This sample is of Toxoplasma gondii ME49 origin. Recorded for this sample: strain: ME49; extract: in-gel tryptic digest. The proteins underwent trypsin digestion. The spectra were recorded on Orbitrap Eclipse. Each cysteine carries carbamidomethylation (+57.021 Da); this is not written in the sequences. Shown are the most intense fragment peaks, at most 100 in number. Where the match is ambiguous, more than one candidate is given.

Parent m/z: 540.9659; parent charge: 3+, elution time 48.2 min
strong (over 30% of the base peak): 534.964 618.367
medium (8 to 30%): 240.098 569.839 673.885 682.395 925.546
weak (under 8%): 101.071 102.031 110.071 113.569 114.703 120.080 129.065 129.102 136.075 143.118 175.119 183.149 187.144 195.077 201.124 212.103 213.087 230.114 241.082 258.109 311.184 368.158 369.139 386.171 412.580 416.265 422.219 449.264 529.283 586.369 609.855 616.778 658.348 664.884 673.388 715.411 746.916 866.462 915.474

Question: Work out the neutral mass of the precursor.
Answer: Evaluating 3 × (m/z − 1.00728) gives 1619.876 Da.

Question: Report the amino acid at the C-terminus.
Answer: Arginine, written R.

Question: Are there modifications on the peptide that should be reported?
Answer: Negative.

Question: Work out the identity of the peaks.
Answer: 101.071 = a1, 175.119 = y1, 230.114 = a2, 240.098 = b2-H2O, 241.082 = b2-NH3, 258.109 = b2, 311.184 = internal PGR, 368.158 = b3-H2O, 369.139 = b3-NH3, 386.171 = b3, 412.580 = y11+++, 416.265 = y3, 534.964 = prec-H2O+++, 569.839 = y10++, 586.369 = y5, 609.855 = y11-NH3++, 618.367 = y11++, 658.348 = b12-H2O++, 673.388 = y12-H2O++, 673.885 = y12-NH3++, 682.395 = y12++, 715.411 = y6, 746.916 = y13++, 925.546 = y8

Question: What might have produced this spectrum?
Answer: QEQPGRPLEGLQIR
Chance of being right: 99%